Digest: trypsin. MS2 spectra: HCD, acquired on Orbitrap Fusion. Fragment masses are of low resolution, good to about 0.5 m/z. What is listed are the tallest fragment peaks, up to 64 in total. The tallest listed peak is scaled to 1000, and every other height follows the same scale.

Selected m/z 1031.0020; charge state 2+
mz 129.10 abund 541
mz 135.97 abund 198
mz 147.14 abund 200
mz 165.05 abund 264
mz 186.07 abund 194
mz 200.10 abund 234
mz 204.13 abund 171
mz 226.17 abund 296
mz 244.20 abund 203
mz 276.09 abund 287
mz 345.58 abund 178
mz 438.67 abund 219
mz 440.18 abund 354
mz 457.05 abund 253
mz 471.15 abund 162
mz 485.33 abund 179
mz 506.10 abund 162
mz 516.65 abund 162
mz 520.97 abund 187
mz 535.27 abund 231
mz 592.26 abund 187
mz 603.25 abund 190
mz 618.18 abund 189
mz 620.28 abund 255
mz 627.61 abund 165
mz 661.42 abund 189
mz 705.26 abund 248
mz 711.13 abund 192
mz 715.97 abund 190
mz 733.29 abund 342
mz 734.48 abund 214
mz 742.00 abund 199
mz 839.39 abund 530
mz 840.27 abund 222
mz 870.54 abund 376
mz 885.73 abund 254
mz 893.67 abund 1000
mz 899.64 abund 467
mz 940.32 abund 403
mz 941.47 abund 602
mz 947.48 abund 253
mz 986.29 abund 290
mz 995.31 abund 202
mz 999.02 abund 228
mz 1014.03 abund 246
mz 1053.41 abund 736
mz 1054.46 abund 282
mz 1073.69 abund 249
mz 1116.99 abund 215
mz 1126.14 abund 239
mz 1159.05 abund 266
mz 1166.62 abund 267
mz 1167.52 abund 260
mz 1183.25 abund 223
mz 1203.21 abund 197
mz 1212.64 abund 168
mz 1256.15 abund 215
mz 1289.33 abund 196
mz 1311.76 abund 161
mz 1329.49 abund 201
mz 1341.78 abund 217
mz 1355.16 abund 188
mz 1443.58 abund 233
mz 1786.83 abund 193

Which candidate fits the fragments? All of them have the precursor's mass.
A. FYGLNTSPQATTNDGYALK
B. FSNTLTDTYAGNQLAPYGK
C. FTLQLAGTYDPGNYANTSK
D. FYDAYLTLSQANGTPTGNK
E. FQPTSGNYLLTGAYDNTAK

Answer: E
Totals of matched b and y ions: 2 for A, 4 for B, 3 for C, 2 for D and 12 for E.

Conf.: high
Annotated peaks:
129.10 y1-18
135.97 Imm-Y
147.14 y1
200.10 y2-18
276.09 b2
457.05 b4-17
618.18 b6
711.13 y6
742.00 y14-18(2+)
839.39 y8
840.27 y8 M+1
893.67 y17(2+)
940.32 y9
1053.41 y10
1054.46 y10 M+1
1166.62 y11
1329.49 y12
1443.58 y13